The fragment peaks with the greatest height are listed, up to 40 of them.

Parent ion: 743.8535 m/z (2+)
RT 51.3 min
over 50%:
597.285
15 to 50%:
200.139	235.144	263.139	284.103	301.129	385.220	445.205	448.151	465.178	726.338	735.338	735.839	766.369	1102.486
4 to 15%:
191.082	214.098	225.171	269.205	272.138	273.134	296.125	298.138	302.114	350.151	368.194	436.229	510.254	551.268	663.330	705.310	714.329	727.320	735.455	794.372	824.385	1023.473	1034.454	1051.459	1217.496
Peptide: RLDFMMQEFNR
Confidence: firm, 99%
Matched intensity: 29% | Bond coverage: 5 of 10 | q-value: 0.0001 | Measured neutral mass: 1485.692 Da | Residues whose order the peaks leave open: R1-L2, F4-M5, Q7-E8, F9-R11
Assigned peaks:
272.138 → y2-NH3
368.194 → b3-NH3
385.220 → b3
436.229 → y3
663.330 → b5
735.338 → precursor-NH3²⁺
735.839 → precursor-NH3²⁺+i
794.372 → b6
824.385 → y6
1023.473 → a8
1034.454 → b8-NH3
1051.459 → b8
1102.486 → y8
1217.496 → y9

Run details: Proteomics of empty E. coli prey bdelloplasts left after predation by a Bdellovibrio bacteriovorus mutant lacking the MIDAS adhesin gene bd0875. The aim was to show that predator proteins secreted during failed invasion remain in the dead prey. A single enriched sample was analysed. Sample conditions: organism: Escherichia coli prey with Bdellovibrio bacteriovorus predator; strain: B. bacteriovorus HD100 Δbd0875 on E. coli S17-1; material: empty bdelloplasts enriched by Percoll gradient; genotype: predator deletion of bd0875 (MIDAS adhesin). The sample was digested using trypsin. Recorded with HCD fragmentation (instrument: Q Exactive).